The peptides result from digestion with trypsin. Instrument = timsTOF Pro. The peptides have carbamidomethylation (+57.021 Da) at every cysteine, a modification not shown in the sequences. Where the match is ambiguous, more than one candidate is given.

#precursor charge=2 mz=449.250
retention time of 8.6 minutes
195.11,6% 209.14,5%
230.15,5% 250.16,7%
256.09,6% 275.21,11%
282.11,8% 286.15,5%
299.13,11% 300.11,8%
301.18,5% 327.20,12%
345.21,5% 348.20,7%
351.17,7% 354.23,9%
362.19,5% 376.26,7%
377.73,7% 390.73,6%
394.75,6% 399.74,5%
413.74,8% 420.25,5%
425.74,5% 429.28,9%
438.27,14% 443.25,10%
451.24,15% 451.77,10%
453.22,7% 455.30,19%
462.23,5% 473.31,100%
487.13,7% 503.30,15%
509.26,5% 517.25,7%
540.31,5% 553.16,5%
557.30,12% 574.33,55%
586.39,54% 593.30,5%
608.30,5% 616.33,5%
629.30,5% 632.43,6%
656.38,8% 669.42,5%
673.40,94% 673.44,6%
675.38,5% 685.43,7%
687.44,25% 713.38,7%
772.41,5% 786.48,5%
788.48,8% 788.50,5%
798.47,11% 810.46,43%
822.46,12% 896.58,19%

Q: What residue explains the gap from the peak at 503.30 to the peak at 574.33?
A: Observed difference: 71.03. Matching residue: alanine (A). Residue mass: 71.04.

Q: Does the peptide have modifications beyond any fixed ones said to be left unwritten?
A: No, nothing to report.

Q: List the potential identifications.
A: SHVANTLR [0.99]

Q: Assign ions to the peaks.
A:
673.40,y6
574.33,y5
810.46,y7
503.30,y4
557.30,y5-NH3
656.38,y6-NH3

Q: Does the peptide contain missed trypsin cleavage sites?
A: None.

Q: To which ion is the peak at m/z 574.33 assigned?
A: The peak at m/z 574.33 is the ion y5, which here means the last 5 residues (ANTLR), charge 1+.

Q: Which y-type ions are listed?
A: y4, y5, y6 and y7.